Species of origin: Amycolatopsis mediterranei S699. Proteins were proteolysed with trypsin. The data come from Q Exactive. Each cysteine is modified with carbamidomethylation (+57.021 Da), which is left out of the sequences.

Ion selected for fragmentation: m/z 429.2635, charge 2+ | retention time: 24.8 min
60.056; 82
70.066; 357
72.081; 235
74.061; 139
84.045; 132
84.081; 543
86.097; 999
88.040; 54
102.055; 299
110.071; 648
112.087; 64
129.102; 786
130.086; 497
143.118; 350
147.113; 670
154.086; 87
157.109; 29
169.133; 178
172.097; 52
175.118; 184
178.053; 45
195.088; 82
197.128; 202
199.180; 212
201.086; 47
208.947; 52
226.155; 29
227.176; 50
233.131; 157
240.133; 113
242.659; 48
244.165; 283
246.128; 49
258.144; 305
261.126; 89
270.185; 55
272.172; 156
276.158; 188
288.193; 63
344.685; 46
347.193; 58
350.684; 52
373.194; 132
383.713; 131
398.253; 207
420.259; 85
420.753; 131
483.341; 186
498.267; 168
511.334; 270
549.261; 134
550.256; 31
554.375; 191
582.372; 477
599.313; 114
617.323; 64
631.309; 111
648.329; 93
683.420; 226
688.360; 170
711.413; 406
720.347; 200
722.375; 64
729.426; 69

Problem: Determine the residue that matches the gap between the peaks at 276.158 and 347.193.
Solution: That is a gap of 71.035, so it matches alanine (A) (residue mass 71.037).

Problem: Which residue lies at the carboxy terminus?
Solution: K (lysine).

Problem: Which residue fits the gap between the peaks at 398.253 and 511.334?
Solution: The difference is 113.081, which corresponds to leucine or isoleucine (L/I), residue mass 113.084.

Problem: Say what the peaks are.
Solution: 147.113 [y1] | 276.158 [y2] | 347.193 [y3] | 398.253 [b3] | 511.334 [b4] | 582.372 [b5] | 711.413 [b6] | 129.102 [y1-H2O] | 130.086 [y1-NH3] | 258.144 [y2-H2O] | 483.341 [a4] | 554.375 [a5] | 683.420 [a6] | 420.259 [precursor-H2O^2] | 420.753 [precursor-NH3^2] | 84.045 [Imm-E-H2O] | 84.081 [Imm-K-NH3] | 86.097 [Imm-L/I] | 102.055 [Imm-E] | 112.087 [Imm-R-NH3]

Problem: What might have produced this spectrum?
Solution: RIQLAEK
Reliability: highly likely, 95%

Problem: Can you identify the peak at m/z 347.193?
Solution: m/z 347.193: y3, the last 3 residues (AEK), charge 1+.